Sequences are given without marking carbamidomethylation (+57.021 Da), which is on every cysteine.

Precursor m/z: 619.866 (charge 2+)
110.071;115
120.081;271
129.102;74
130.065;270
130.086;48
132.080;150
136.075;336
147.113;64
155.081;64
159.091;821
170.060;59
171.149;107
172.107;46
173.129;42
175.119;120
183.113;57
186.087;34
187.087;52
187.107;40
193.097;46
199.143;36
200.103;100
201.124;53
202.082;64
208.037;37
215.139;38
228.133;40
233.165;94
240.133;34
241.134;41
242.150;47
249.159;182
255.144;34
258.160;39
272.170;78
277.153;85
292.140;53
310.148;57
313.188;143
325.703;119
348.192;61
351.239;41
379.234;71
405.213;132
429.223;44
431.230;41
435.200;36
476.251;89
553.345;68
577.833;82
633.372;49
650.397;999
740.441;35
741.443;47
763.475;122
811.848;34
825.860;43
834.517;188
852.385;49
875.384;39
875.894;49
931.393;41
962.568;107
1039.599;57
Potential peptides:
1. YLQALPPAIPR | 99%
Molecular formula: C59H95N15O14; Intensity explained: 46%; Cleavages seen: 7 of 10; Residues whose order the peaks leave open: Y1-L2, P7-I9
Fragment matches:
110.071;115 (?)
120.081;271 (?)
129.102;74 (?)
130.065;270 (?)
130.086;48 (?)
132.080;150 (?)
136.075;336 (imm Y)
147.113;64 (?)
155.081;64 (?)
159.091;821 (?)
170.060;59 (?)
171.149;107 (?)
172.107;46 (QA-CO internal)
173.129;42 (?)
175.119;120 (y(1))
183.113;57 (?)
186.087;34 (?)
187.087;52 (?)
187.107;40 (?)
193.097;46 (?)
199.143;36 (?)
200.103;100 (QA internal)
201.124;53 (?)
202.082;64 (?)
208.037;37 (?)
215.139;38 (?)
228.133;40 (?)
233.165;94 (?)
240.133;34 (?)
241.134;41 (?)
242.150;47 (LQ internal)
249.159;182 (a(2))
255.144;34 (y(2)-NH3)
258.160;39 (?)
272.170;78 (y(2))
277.153;85 (b(2))
292.140;53 (?)
310.148;57 (?)
313.188;143 (LQA internal)
325.703;119 (y(6)++)
348.192;61 (?)
351.239;41 (?)
379.234;71 (ALPP internal)
405.213;132 (b(3))
429.223;44 (?)
431.230;41 (?)
435.200;36 (?)
476.251;89 (b(4))
553.345;68 (y(5))
577.833;82 (?)
633.372;49 (y(6)-NH3)
650.397;999 (y(6))
740.441;35 (?)
741.443;47 (?)
763.475;122 (y(7))
811.848;34 (?)
825.860;43 (?)
834.517;188 (y(8))
852.385;49 (?)
875.384;39 (?)
875.894;49 (?)
931.393;41 (?)
962.568;107 (y(9))
1039.599;57 (?)

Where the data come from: The protein sample was treated with trypsin for digestion. Instrument and fragmentation method: Q Exactive, HCD.